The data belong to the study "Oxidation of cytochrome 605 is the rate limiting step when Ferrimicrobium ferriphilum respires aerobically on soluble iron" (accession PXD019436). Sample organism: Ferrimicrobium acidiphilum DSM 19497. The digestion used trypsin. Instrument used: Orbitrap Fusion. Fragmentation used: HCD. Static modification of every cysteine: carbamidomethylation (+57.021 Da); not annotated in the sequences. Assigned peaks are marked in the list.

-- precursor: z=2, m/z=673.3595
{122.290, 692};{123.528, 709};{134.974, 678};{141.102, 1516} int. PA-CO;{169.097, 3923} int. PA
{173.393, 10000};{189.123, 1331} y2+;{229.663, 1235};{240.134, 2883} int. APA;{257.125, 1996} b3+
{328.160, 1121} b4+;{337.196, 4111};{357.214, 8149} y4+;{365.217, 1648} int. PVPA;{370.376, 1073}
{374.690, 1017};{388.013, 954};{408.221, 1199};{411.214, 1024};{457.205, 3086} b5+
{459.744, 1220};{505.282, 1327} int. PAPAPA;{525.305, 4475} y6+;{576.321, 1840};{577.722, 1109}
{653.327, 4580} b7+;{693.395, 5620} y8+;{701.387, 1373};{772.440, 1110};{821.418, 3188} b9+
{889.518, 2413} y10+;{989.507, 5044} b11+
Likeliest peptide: AGQAEPVPAPAPAAV, 99%
PTMs: none; Theoretical neutral mass: 1344.7038 Da; Taxon: Ferrimicrobium acidiphilum; Precursor neutral mass: 1344.704 Da; Order taken from the database: A1-Q3, P6-V7, P8-A9, P10-A11, P12-A13, A14-V15